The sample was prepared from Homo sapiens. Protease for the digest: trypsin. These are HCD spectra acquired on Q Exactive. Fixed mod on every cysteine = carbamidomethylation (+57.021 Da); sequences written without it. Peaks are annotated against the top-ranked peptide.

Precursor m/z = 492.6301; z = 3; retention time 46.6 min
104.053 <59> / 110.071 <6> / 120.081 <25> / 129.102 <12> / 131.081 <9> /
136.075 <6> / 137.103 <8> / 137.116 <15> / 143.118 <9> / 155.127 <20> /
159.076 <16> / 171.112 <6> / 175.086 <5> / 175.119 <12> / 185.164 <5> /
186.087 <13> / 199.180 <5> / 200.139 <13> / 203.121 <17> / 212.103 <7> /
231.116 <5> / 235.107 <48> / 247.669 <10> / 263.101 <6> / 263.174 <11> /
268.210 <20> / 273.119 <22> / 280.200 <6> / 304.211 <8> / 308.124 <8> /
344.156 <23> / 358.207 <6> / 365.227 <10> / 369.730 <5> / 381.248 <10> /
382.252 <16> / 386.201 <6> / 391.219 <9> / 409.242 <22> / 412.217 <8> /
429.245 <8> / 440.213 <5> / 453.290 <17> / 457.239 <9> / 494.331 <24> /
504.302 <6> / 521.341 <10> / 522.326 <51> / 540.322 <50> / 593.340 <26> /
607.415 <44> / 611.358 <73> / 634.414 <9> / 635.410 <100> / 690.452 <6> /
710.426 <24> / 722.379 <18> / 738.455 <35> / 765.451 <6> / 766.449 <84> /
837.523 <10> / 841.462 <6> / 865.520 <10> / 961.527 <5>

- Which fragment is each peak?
  155.127 y(1) +K[Label:13C(6)15N(2)]; 268.210 y(2) +I; 382.252 y(3) +N; 453.290 y(4) +A; 540.322 y(5) +S; 611.358 y(6) +A; 710.426 y(7) +V; 841.462 y(8) +M; 280.200 b(2) +LR[Label:13C(6)15N(4)]; 409.242 b(3) +E; 522.326 b(4) +I; 635.410 b(5) +L; 766.449 b(6) +M; 865.520 b(7) +V; 137.116 y(1)-H2O; 365.227 y(3)-NH3; 263.174 b(2)-NH3; 381.248 a(3); 494.331 a(4); 607.415 a(5); 738.455 a(6); 837.523 a(7); 131.081 AS-CO internal; 143.118 VA-CO internal; 159.076 AS internal; 171.112 VA internal; 186.087 AN internal; 203.121 MV-CO internal; 231.116 MV internal; 273.119 SAN internal; 344.156 ASAN internal; 386.201 SANI internal; 104.053 imm. M

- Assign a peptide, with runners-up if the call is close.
  LR[Label:13C(6)15N(4)]EILMVASANIK[Label:13C(6)15N(2)], 99%

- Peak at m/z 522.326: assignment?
  m/z 522.326 is identified as b(4), representing the first 4 residues (LREI), charge 1+.

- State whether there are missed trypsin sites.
  Zero.

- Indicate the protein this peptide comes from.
  DNA-directed RNA polymerase I subunit RPA1 (POLR1A, O95602), residues 1248 to 1260.